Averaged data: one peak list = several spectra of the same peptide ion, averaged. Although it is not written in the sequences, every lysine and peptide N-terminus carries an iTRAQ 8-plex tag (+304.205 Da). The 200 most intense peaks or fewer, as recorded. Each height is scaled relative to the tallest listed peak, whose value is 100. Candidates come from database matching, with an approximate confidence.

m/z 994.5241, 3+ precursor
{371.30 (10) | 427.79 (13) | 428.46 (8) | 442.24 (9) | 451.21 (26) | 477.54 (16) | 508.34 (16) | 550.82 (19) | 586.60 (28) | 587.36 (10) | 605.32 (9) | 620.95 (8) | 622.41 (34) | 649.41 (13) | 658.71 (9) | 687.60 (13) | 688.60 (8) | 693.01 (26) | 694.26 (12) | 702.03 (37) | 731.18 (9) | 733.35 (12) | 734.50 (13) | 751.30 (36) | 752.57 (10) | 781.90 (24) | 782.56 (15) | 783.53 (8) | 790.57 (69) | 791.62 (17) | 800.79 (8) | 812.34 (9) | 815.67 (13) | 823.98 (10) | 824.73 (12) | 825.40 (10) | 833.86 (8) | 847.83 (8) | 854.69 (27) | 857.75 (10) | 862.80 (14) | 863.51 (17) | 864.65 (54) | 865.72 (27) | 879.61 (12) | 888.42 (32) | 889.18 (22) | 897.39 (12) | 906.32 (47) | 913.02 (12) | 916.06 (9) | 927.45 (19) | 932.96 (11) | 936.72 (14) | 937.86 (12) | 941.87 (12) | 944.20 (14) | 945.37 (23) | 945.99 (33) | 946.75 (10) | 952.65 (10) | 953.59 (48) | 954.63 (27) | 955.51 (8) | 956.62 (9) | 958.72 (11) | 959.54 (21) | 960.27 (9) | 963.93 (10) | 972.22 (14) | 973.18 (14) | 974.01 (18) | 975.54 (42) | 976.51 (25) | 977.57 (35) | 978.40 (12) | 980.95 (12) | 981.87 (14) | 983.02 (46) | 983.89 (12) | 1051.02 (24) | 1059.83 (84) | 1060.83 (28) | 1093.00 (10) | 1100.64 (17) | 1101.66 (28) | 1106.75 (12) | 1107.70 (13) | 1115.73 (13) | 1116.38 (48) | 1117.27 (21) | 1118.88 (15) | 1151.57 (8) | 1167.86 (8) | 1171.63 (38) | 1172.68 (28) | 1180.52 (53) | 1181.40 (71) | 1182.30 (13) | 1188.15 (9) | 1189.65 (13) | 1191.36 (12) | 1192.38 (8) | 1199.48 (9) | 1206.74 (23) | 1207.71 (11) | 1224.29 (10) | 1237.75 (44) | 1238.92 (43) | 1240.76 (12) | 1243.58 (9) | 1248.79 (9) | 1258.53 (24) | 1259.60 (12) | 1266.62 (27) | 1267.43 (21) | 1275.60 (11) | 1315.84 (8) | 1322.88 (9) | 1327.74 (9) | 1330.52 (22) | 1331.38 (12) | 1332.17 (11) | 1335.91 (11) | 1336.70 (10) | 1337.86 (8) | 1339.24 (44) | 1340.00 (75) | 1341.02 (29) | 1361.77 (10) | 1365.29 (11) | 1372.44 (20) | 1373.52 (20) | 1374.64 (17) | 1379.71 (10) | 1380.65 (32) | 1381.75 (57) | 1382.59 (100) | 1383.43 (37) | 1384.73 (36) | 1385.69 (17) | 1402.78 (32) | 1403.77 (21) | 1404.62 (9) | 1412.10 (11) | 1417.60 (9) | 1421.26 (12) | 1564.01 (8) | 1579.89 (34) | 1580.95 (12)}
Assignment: HAGGNIVFASGSPFENVELENGK [99%]
PTMs: only the fixed ones
Chemical formula: C118[13C]14H205N35[15N]2O41
Protein match: NAD-dependent malic enzyme 2, mitochondrial (NAD-ME2, Q8L7K9)
Protein positions: 464-486
Protein's organism: Arabidopsis thaliana
Peak identities:
  371.30 b5(2+)
  427.79 b6(2+)
  442.24 b1
  477.54 b7(2+)
  508.34 y2
  550.82 b8(2+)
  586.60 b9(2+)
  622.41 y3
  702.03 b12(2+)
  751.30 y4
  790.57 y11(2+)
  823.98 b14(2+)
  833.86 y12(2+)
  864.65 y5
  865.72 y5 M+1
  888.42 b15(2+)
  906.32 y14(2+)
  953.59 b7
  954.63 b7 M+1
  1059.83 b18(2+)
  1100.64 b8
  1116.38 b19(2+)
  1171.63 b9
  1172.68 b9 M+1
  1180.52 b20(2+)
  1189.65 y8-NH3
  1206.74 y8
  1207.71 y8 M+1
  1237.75 b21(2+)
  1315.84 b11
  1402.78 b12
  1403.77 b12 M+1
  1579.89 y11
  1580.95 y11 M+1

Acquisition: Organism of origin: Arabidopsis thaliana. The fragments were produced by CID. The fragment scans are low resolution (about ±0.5 m/z).